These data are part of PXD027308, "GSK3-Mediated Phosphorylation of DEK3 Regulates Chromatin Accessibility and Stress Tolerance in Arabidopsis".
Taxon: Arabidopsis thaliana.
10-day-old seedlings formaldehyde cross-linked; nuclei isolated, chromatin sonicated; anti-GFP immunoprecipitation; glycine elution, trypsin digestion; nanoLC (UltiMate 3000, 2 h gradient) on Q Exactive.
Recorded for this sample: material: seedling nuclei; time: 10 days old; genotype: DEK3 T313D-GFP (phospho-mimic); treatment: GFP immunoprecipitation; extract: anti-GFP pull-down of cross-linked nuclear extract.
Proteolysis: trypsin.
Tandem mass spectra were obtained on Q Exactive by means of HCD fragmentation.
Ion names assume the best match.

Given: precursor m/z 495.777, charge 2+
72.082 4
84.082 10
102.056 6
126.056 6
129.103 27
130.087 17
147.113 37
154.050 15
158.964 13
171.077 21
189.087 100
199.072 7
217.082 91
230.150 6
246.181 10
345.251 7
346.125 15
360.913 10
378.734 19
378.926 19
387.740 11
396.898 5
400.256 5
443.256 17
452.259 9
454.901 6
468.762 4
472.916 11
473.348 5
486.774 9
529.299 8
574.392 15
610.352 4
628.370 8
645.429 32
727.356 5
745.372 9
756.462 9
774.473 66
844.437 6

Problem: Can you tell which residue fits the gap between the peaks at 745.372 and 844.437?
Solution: The gap amounts to 99.065; the matching residue is valine (V) at residue mass 99.068.

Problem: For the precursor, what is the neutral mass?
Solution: Neutral mass = 2 × (m/z − 1.00728) = 989.539 Da.

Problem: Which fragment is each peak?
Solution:
immonium V: 72.08
immonium K-NH3: 84.08
immonium E: 102.06
y1-H2O: 129.10
y1-NH3: 130.09
y1: 147.11
a2: 189.09
b2-H2O: 199.07
b2: 217.08
internal-TK: 230.15
y2: 246.18
y3: 345.25
b3: 346.13
y7-H2O(2+): 378.73
y7(2+): 387.74
internal-ATKV: 400.26
y8-H2O(2+): 443.26
y8(2+): 452.26
y4: 473.35
p-H2O(2+): 486.77
y5: 574.39
y6: 645.43
b7-H2O: 727.36
b7: 745.37
y7-H2O: 756.46
y7: 774.47
b8: 844.44

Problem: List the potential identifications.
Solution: {"SEEATKVVK": 0.99}

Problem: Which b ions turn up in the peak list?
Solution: b2, b3, b7 and b8.

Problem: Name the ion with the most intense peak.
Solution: The peak at m/z 189.087 comes from a2, that is, the first 2 residues (SE), charge 1+, minus CO.

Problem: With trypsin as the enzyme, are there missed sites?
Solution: 1 missed: after K6.

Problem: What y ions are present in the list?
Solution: y1, y2, y3, y4, y5, y6, y7 and y8.